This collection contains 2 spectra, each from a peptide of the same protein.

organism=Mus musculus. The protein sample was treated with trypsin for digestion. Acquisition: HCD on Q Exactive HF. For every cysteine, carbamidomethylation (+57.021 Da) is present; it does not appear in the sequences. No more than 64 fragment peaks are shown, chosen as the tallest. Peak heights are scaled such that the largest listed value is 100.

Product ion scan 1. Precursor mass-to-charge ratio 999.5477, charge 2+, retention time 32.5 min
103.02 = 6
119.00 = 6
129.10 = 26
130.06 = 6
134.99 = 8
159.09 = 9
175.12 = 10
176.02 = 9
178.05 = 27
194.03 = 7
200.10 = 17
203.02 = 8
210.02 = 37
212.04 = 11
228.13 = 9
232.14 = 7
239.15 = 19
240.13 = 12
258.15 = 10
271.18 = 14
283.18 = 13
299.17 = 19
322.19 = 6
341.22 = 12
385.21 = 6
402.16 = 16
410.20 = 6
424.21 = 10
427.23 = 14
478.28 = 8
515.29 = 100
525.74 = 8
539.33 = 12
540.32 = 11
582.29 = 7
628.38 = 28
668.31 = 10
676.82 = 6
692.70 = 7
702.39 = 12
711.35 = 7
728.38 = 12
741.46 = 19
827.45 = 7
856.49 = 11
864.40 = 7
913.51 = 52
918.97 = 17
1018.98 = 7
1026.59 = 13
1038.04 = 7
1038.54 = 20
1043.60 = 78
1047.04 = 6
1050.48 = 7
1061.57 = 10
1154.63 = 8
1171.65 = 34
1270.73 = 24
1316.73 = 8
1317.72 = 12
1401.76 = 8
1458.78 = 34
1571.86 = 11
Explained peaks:
- 175.12: y1
- 322.19: y2
- 478.28: y4
- 1043.60: y10
- 1171.65: y11
- 1270.73: y12
- 1401.76: y13
- 1458.78: y14
- 1571.86: y15
- 200.10: b3
- 299.17: b4
- 427.23: b5
- 540.32: b6
- 728.38: b8
- 827.45: b9
- 702.39: y6-NH3
- 1154.63: y11-NH3
- 410.20: b5-NH3
- 711.35: b8-NH3
- 271.18: a4
- 228.13: int GAV
- 341.22: int VQL
Peptide call: AGAVQLGMVQPGAVQLGVFR
Estimated confidence: firm, 99%

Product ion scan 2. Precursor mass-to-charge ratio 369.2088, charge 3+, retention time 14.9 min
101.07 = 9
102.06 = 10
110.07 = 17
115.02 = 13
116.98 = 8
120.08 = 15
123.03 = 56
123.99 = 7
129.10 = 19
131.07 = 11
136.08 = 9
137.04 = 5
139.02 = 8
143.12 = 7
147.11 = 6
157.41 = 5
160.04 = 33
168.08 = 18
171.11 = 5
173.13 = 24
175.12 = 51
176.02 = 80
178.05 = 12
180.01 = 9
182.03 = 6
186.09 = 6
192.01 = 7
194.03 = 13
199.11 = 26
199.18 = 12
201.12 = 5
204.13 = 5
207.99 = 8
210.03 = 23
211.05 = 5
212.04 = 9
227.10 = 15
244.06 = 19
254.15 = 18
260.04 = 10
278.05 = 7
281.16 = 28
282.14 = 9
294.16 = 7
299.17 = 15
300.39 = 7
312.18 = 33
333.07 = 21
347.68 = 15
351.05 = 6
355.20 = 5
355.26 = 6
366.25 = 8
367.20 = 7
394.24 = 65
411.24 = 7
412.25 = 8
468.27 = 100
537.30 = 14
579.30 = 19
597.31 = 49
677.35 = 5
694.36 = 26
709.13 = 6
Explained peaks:
- 175.12: y1
- 312.18: y2
- 411.24: y3
- 468.27: y4
- 597.31: y5
- 694.36: y6
- 347.68: y6^2+
- 186.09: b2
- 299.17: b3
- 412.25: b4
- 294.16: y2-H2O
- 579.30: y5-H2O
- 168.08: b2-H2O
- 281.16: b3-H2O
- 282.14: b3-NH3
- 394.24: b4-H2O
- 101.07: a1
- 143.12: int GI-CO
- 171.11: int GI
- 199.11: int PE-CO
- 227.10: int PE
- 102.06: Imm-E
- 110.07: Imm-H
Peptide call: QGILPEGVHR
Estimated confidence: firm, 99%

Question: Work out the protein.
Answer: Glutamine rich 2 (Qrich2, A0A140LIY9).